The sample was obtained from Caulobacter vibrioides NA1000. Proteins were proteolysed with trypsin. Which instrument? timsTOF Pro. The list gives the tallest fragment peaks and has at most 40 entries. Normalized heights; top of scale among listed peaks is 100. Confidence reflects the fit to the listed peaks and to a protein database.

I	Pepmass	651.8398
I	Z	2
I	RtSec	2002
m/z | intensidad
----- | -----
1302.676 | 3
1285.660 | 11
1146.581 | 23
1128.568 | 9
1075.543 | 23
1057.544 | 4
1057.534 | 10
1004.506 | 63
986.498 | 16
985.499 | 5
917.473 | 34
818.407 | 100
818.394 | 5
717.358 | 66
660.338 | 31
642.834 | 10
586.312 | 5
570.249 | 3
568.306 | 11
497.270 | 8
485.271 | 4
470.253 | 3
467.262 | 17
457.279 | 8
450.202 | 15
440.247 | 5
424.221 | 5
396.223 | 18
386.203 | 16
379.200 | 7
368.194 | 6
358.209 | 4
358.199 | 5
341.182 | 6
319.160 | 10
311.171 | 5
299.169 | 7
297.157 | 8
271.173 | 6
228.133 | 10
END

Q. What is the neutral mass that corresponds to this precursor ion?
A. It is 1301.665 Da, since (m/z − 1.00728) × 2 gives that value.

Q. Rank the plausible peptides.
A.
1. GVAASVTGPLMGDK: 99%

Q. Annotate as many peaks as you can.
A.
228.13,b3
299.17,b4
319.16,y3
358.21,a5
368.19,b5-H2O
386.20,b5
450.20,y4
457.28,a6
467.26,b6-H2O
485.27,b6
568.31,b7-H2O
586.31,b7
642.83,precursor-H2O(2+)
660.34,y6
717.36,y7
818.41,y8
917.47,y9
986.50,y10-H2O
1004.51,y10
1057.53,y11-H2O
1075.54,y11
1128.57,y12-H2O
1146.58,y12
1302.68,precursor